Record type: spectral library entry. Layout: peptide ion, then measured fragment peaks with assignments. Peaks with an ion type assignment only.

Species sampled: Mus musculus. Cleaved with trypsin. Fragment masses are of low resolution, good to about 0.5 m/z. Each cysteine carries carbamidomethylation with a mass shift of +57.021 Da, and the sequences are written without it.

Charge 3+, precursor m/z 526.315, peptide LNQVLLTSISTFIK
• 708.4 ... 22% = y6+
• 595.3 ... 100% = y5+
• 508.2 ... 35% = y4+
• 455.3 ... 39% = b4+
• 356.2 ... 26% = b3+
• 260.2 ... 37% = y2+
• 243.2 ... 31% = y2-NH3+
• 147.1 ... 33% = y1+
Conf.: 99%

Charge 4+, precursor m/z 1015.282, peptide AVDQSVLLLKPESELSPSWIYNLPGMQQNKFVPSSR
• 1496.7 ... 28% = y26++
• 1475.8 ... 70% = y13+
• 1175.1 ... 26% = y20++
• 990.0 ... 13% = y17++
• 939.5 ... 13% = b9+
• 934.5 ... 30% = y8+
• 934.0 ... 50% = y16++
• 851.9 ... 13% = y15++
• 826.4 ... 12% = b8+
• 783.9 ... 20% = y20+++
• 738.3 ... 49% = y13++
• 713.4 ... 15% = b7+
• 692.4 ... 20% = y6+
• 600.2 ... 13% = b6+
• 582.3 ... 12% = b6-H2O+
• 545.3 ... 19% = y5+
• 501.3 ... 13% = b5+
• 484.3 ... 16% = b5-NH3+
• 447.2 ... 18% = y4+ isotope
• 446.2 ... 100% = y4+
• 414.2 ... 17% = b4+
• 286.1 ... 12% = b3+
• 171.1 ... 21% = b2+
• 159.1 ... 22% = immonium W
Conf.: 99%

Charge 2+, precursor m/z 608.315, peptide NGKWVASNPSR
• 917.4 ... 48% = y8+ isotope
• 916.4 ... 100% = y8+
• 731.2 ... 47% = y7+ isotope
• 730.3 ... 82% = y7+
• 631.3 ... 48% = y6+
• 486.2 ... 28% = b4+
• 469.2 ... 26% = b4-NH3+
• 283.1 ... 60% = b3-NH3+
• 282.2 ... 16% = b3-H2O+
• 175.2 ... 14% = y1+
Conf.: 99%

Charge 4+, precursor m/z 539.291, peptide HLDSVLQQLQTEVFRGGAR
• 801.9 ... 28% = y14++
• 745.3 ... 44% = y13++
• 681.3 ... 100% = y12++
• 665.2 ... 57% = b6+
• 618.3 ... 92% = b16+++
• 617.6 ... 32% = y11++
• 560.7 ... 92% = y10++
• 552.3 ... 73% = b5+
• 496.7 ... 89% = y9++
• 453.3 ... 16% = b4+
• 435.3 ... 23% = b4-H2O+
• 397.2 ... 22% = b7++
• 175.0 ... 25% = y1+
Conf.: 99%